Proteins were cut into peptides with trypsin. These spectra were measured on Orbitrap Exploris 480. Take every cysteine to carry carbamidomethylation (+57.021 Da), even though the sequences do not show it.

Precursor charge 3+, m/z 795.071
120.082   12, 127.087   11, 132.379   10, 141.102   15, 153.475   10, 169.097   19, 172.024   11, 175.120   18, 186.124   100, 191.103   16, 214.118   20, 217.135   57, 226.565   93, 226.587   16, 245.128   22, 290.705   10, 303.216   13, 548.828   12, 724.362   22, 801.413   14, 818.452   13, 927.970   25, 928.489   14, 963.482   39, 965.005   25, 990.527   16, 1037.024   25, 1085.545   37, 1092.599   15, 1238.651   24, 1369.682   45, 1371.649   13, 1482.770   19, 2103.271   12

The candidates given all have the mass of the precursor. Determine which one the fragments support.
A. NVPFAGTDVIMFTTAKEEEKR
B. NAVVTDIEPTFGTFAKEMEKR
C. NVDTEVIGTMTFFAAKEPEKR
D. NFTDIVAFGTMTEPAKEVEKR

Best fit: A

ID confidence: firm, 99%
Fragment ions: 186.124 (a2); 217.135 (int PF-CO); 1369.682 (y11); 963.482 (y17++); 1085.545 (y19++); 1037.024 (y18++); 927.970 (y16++); 1238.651 (y10); 245.128 (int PF); 214.118 (b2); 1482.770 (y12); 175.120 (y1); 990.527 (y8); 801.413 (y6-NH3); 303.216 (y2); 120.082 (imm F)